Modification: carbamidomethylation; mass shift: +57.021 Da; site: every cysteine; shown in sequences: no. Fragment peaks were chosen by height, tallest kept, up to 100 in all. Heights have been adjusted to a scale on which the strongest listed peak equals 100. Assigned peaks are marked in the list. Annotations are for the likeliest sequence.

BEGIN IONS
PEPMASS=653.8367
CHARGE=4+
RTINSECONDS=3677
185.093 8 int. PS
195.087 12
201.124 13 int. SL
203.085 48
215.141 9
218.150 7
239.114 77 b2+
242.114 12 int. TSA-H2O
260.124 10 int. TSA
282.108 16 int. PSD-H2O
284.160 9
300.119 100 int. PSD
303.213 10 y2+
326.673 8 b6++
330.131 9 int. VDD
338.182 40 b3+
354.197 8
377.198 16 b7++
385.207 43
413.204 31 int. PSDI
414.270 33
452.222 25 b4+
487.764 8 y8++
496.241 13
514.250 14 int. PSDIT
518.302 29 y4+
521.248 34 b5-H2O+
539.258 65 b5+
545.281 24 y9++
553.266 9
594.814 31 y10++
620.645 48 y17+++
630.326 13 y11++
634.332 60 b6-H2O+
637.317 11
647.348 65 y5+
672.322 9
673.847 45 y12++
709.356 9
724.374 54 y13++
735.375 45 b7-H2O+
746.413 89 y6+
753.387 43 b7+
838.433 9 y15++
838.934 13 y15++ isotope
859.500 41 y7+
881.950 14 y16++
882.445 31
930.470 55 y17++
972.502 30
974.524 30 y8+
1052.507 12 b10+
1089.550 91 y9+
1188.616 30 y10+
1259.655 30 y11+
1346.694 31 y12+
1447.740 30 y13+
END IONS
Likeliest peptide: THVNSLTPSDITSAVDDIVENTKR
Chance of being right: 99%
Next best: none
Modifications: none
Monoisotopic mass: 2611.3089 Da
Precursor mass error: +3.3 ppm
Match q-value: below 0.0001
From protein: DUF883 domain-containing protein (CCNA_03579, A0A0H3CDR1)
Protein positions: 2-25
Observed mass: 2611.318 Da
Order not shown by the fragments: T1-H2, N21-T22, K23-R24

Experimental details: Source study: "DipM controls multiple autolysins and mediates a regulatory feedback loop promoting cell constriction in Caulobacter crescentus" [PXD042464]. Taxonomy: Caulobacter vibrioides. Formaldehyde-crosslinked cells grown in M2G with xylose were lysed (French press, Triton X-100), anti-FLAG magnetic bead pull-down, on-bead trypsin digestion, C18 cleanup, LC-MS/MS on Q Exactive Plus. Sample details: strain: NA1000 derivative; material: cells; extract: anti-FLAG co-immunoprecipitation after formaldehyde crosslinking. Protein cleavage by trypsin. Measured on Q Exactive Plus (HCD).